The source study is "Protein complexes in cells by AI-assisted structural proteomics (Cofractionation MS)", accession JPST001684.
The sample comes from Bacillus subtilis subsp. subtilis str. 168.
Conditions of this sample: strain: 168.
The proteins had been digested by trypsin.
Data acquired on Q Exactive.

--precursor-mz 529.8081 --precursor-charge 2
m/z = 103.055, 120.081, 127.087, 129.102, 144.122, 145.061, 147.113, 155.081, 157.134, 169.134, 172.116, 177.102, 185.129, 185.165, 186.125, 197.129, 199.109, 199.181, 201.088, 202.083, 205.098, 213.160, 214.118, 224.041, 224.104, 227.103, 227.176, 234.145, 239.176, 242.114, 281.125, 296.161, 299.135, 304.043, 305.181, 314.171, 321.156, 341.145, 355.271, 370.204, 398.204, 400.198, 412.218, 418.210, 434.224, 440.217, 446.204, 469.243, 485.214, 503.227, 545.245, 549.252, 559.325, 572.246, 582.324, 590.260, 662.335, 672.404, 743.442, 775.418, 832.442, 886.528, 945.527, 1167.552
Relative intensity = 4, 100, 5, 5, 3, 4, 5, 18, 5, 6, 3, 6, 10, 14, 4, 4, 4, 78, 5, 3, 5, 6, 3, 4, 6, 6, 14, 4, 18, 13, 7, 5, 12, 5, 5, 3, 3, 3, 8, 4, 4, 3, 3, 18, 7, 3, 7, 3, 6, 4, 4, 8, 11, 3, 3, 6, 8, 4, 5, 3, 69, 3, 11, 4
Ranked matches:
#1 IIGLLDEASK (confidence 0.99)
Precursor mass error: -0.3 ppm
Share of listed intensity explained: 35%
Cleavages seen: 9 of 9
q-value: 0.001
Protein match: Uncharacterized HTH-type transcriptional regulator YusT (yusT, O32186)
Neutral mass: 1057.602 Da
Order taken from the database: none
Peak annotations:
199.181  a2
832.442  y8
227.176  b2
945.527  y9
662.335  y6
549.252  y5
434.224  y4
305.181  y3
147.113  y1
129.102  y1-18
234.145  y2
775.418  y7